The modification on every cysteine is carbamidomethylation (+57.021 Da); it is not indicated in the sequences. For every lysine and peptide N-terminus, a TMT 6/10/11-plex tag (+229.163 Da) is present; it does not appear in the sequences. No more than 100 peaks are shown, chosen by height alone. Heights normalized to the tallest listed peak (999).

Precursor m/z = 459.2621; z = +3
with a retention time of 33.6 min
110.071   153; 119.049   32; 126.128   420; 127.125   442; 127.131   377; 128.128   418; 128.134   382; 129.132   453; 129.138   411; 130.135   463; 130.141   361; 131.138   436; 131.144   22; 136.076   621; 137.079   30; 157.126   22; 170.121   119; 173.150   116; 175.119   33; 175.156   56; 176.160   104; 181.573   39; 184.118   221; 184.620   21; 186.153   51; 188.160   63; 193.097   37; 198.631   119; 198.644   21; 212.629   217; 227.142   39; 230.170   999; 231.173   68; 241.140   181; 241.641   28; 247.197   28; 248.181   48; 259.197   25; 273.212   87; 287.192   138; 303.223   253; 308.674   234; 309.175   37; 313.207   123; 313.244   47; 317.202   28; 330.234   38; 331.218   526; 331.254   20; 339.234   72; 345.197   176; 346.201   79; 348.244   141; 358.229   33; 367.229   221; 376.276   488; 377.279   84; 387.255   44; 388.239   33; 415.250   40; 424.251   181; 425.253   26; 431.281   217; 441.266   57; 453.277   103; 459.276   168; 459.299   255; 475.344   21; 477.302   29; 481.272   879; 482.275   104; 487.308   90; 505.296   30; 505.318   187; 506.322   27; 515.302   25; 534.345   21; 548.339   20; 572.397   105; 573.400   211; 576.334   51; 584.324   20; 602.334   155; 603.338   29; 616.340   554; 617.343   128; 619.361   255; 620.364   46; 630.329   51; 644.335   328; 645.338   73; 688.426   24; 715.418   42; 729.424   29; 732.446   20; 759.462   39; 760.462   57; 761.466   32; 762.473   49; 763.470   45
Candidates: {"HGGYLNEK": "very high"}
PTMs: only the fixed ones | Formula: C56[13C]8H100N14[15N]2O17 | Theoretical neutral mass: 1374.7661 Da | Precursor mass error: -1.2 ppm | Matched intensity: 70% | Backbone bonds with an ion: 7 of 7 | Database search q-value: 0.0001 | From protein: SPARC-like protein 1 (Sparcl1, P70663) | Location: 531-538 | Protein's organism: Mus musculus | Observed mass: 1374.764 Da | Order not shown by the fragments: none
Explained peaks:
110.071 imm(H)
126.128 reporter
127.125 reporter
127.131 reporter
128.128 reporter
128.134 reporter
129.132 reporter
129.138 reporter
130.135 reporter
130.141 reporter
131.138 reporter
131.144 reporter
136.076 imm(Y)
137.079 imm(Y) isotope
184.118 b1^2
184.620 b1^2 isotope
212.629 b2^2
230.170 intact tag
231.173 intact tag isotope
241.140 b3^2
241.641 b3^2 isotope
339.234 a1
367.229 b1
376.276 y1
377.279 y1 isotope
424.251 b2
425.253 b2 isotope
453.277 a3
481.272 b3
482.275 b3 isotope
487.308 y2-18
505.318 y2
506.322 y2 isotope
602.334 y3-17
603.338 y3-17 isotope
616.340 a4
617.343 a4 isotope
619.361 y3
620.364 y3 isotope
644.335 b4
645.338 b4 isotope
715.418 y4-17
732.446 y4

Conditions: The sample analysed here came from Mus musculus. The study asks how loss of the kinases NDR1 and NDR2 in neurons affects brain proteostasis, endocytosis and autophagy. Hippocampi from five neuron-specific Ndr1/2 double knockout mice and five control littermates at postnatal day 20 were TMT 10-plex labelled and analysed for total proteome and phosphoproteome. Only two runs are deposited: one high-pH fraction of the total proteome acquired with two fragmentation methods. Recorded for this sample: strain: C57BL/6J background; material: hippocampus; time: postnatal day 20; extract: total proteome (phospho-enrichment flow-through), high-pH reversed-phase fraction; tmt mix: 5 control and 5 Ndr1/2 double knockout hippocampi; fraction: high-pH fraction 4. Digestion was done with trypsin. The spectra come from Orbitrap Eclipse, and fragmentation was by HCD.